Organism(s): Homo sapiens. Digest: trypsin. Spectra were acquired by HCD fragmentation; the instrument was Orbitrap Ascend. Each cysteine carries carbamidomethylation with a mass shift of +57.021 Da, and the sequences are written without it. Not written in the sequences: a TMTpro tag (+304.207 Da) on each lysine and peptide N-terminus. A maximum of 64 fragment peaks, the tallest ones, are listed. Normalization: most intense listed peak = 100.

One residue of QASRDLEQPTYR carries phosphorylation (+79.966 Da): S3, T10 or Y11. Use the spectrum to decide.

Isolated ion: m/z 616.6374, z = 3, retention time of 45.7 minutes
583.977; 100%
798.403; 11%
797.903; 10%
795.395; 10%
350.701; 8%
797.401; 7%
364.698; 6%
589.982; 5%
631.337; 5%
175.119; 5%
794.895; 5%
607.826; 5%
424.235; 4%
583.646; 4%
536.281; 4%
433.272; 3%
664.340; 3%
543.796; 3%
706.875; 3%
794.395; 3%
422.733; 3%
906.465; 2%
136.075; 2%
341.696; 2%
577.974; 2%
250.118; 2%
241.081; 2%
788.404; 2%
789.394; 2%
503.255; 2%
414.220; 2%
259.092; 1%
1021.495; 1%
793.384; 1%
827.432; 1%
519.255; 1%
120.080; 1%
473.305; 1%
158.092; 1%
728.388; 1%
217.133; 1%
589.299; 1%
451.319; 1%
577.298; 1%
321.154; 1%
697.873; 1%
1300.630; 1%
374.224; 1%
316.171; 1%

What is seen for y4 at 536.281, y5 at 664.340 and y7 at 906.465 fits S3 and does not fit T10. S3 accounts for y4 at 536.281, y5 at 664.340 and y7 at 906.465, which Y11 cannot do. S3 carries the modification: QAS[Phospho]RDLEQPTYR.

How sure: very high
Peak annotations: 136.075: imm Y, 158.092: y1-NH3, 175.119: y1, 321.154: y2-NH3, 422.733: b5-H3PO4(2+), 433.272: b1, 519.255: y4-NH3, 536.281: y4, 543.796: b7-H3PO4(2+), 583.977: precursor-H3PO4(3+), 589.299: y9(2+), 607.826: b8-H3PO4(2+), 664.340: y5, 706.875: b10-H3PO4(2+), 788.404: b11-H3PO4(2+), 793.384: y6, 906.465: y7, 1021.495: y8